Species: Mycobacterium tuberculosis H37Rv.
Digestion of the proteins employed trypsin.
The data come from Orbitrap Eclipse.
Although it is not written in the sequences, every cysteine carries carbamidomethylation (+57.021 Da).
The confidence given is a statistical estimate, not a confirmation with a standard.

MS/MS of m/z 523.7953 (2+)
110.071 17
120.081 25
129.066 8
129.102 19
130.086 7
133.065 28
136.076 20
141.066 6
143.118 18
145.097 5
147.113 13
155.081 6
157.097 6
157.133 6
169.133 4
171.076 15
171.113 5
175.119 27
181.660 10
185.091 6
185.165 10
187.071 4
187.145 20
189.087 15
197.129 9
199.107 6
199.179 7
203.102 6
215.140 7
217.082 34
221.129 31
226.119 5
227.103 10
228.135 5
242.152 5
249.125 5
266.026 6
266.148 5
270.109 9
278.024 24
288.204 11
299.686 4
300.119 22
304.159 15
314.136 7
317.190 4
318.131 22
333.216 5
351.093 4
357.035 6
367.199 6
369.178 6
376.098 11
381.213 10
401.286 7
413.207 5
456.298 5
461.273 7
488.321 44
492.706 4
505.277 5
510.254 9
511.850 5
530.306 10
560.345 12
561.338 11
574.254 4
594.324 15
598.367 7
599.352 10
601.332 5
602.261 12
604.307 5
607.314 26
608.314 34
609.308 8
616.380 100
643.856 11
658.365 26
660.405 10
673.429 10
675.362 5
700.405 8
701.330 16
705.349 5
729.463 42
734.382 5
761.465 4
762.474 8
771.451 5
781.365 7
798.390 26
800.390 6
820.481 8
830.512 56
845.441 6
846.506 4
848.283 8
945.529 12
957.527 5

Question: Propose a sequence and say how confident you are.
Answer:
- TDTIQSLLR - 0.99

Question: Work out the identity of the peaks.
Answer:
| m/z | ion |
|---|---|
| 175.12 | y1 |
| 288.20 | y2 |
| 401.29 | y3 |
| 488.32 | y4 |
| 616.38 | y5 |
| 729.46 | y6 |
| 830.51 | y7 |
| 217.08 | b2 |
| 318.13 | b3 |
| 598.37 | y5-H2O |
| 599.35 | y5-NH3 |
| 299.69 | y5-H2O(2+) |
| 300.12 | b3-H2O |
| 413.21 | b4-H2O |
| 189.09 | a2 |
Likely also present: HSYDVVVIGAGGAGLR [z=3] - y6 530.31, b5 602.26, y8 658.37, b6 701.33, y9 771.45, b7 800.39